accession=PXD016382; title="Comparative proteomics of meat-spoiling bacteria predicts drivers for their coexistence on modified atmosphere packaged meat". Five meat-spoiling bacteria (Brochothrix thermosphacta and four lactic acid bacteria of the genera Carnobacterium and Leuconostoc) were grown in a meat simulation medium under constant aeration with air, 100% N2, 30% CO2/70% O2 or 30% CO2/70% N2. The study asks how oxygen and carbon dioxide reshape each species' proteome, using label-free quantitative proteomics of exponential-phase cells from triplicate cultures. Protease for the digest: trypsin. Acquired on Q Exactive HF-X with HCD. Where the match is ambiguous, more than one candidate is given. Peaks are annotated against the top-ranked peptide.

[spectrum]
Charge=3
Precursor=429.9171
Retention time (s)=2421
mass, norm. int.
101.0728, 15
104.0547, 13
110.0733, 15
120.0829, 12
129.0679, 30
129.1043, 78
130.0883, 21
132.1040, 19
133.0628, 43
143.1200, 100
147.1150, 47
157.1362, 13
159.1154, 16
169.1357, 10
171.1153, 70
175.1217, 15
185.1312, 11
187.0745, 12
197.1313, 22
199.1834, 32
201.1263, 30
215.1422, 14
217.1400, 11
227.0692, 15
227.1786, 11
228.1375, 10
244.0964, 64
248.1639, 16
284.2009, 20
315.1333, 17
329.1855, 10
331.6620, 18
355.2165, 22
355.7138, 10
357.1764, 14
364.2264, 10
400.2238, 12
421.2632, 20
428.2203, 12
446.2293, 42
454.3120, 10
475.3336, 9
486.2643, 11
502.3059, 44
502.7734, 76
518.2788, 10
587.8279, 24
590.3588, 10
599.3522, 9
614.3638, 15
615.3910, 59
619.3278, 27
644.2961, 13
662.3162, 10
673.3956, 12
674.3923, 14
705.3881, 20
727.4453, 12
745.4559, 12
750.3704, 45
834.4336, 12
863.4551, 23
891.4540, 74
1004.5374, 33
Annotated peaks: 147.12 -> y_1; 248.16 -> y_2; 475.33 -> y_4; 590.36 -> y_5; 705.39 -> y_6; 834.43 -> y_7; 891.45 -> y_8; 446.23 -> y_8(2+); 1004.54 -> y_9; 502.77 -> y_9(2+); 587.83 -> y_11(2+); 171.12 -> b_2; 284.20 -> b_3; 454.31 -> b_5; 129.10 -> y_1-H2O; 130.09 -> y_1-NH3; 143.12 -> a_2
Sequences that fit: {"IGILGEDDKVTK": "firm"}
Modifications: none | Molecular formula: C56H98N14O20 | Precursor mass error: +16.5 ppm | Bond coverage: 10 of 11 | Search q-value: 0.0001 | From protein: Phage tail protein (CNY62_02440, A0A1D2K9D6)
Looks chimeric with: AGADIIMTYHAK, charge 3, m/z 430.89; its peaks: 129.07 -> b_2; 315.13 -> b_4; 355.22 -> y_3; 428.22 -> b_5; 518.28 -> y_4; 619.33 -> y_5; 750.37 -> y_6; 863.46 -> y_7